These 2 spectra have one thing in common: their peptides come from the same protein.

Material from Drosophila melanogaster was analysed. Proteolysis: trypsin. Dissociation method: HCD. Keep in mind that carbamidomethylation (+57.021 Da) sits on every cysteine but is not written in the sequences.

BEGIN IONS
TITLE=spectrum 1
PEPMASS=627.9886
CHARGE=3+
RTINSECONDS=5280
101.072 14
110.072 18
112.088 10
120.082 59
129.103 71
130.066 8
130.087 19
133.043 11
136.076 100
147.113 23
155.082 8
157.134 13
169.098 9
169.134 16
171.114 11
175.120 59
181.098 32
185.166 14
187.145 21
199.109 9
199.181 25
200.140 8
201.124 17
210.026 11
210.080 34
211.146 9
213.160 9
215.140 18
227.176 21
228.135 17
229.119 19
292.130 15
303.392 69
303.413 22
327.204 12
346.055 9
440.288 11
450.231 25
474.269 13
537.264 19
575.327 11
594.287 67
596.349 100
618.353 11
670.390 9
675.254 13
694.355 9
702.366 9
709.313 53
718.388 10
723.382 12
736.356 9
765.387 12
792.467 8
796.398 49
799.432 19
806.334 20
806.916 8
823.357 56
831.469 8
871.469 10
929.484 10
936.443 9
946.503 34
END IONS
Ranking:
1. LKNNTFLDINDGSTSSR (confidence 90%)
Ions assigned:
| m/z | ion |
|---|---|
| 112.09 | imm R-NH3 |
| 120.08 | imm F |
| 175.12 | y1 |
| 450.23 | y4 |
| 537.26 | y5 |
| 594.29 | y6 |
| 709.31 | y7 |
| 718.39 | b6 |
| 806.33 | y8-NH3 |
| 823.36 | y8 |
| 831.47 | b7 |
| 929.48 | b8-NH3 |
| 936.44 | y9 |
| 946.50 | b8 |

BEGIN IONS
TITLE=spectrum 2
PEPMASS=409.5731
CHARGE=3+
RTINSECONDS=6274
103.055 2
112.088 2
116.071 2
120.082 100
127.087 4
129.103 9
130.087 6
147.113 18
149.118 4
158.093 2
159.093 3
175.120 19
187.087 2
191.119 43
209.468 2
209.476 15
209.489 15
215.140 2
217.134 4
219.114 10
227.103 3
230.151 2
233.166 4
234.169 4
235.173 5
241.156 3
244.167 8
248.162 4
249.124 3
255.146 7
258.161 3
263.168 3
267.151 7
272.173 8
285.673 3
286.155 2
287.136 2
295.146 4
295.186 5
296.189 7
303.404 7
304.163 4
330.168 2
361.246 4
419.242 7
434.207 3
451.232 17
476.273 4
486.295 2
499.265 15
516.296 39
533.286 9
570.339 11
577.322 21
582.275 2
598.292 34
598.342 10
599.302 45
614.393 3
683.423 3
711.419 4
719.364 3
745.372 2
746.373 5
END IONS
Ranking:
1. NIRDVIPFPR (confidence 99%)
Ions assigned:
| m/z | ion |
|---|---|
| 112.09 | imm R-NH3 |
| 120.08 | imm F |
| 158.09 | y1-NH3 |
| 175.12 | y1 |
| 255.15 | y2-NH3 |
| 272.17 | y2 |
| 419.24 | y3 |
| 499.27 | b4 |
| 516.30 | y4 |
| 683.42 | a6 |
| 711.42 | b6 |

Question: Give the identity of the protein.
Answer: asparagine--tRNA ligase (AsnRS-m, Q7JZR5).

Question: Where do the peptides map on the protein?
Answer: LKNNTFLDINDGSTSSR (39-55), NIRDVIPFPR (444-453).

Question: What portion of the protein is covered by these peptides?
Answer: 27 of 460 residues (6%).